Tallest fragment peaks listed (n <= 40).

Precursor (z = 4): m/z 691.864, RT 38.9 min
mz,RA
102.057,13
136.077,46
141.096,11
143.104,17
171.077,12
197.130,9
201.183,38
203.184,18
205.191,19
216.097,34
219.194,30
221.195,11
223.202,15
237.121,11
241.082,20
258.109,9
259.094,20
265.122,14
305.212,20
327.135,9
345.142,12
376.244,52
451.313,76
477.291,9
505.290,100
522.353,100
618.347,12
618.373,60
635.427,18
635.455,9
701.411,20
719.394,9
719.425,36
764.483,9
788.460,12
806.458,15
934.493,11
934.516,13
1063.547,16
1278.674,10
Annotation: y2 = 522.35 | b2 = 505.29 | y1 = 451.31 | b3 = 618.37 | b1 = 376.24 | Imm-Y = 136.08 | b4 = 719.43 | internal-SQ = 216.10 | internal-EE = 259.09 | cleaved tag = 305.21 | b4-H2O = 701.41 | internal-EE-H2O = 241.08 | b7 = 1063.55 | b5 = 806.46 | b6 = 934.52 | internal-SQE = 345.14 | b5-H2O = 788.46 | a2 = 477.29 | y4 = 764.48 | internal-QE = 258.11
Leading candidate: [iTRAQ8plex]-AELTSQESQISTYEEELAK[iTRAQ8plex] - 0.99
Modifications: an iTRAQ 8-plex tag on the N-terminus and an iTRAQ 8-plex tag on K19
Chemical formula: C105[13C]14H194N28[15N]2O44
Explained intensity: 70%
Backbone bonds with an ion: 10 of 18
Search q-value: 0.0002
Protein: Epidermal growth factor receptor pathway substrate 15 (EPS15, A0ABI7Z131)
Residues: 468-486
Protein's organism: Felis catus
Order not shown by the fragments: S8-E15, E16-L17

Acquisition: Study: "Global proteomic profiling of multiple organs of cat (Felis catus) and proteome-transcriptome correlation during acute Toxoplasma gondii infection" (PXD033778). The sample material stems from Felis catus. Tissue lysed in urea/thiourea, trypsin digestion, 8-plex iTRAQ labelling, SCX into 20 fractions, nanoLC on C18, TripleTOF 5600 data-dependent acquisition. Experimental condition: time: 7 days post-infection. The enzyme used for digestion was trypsin. Spectra from TripleTOF 5600.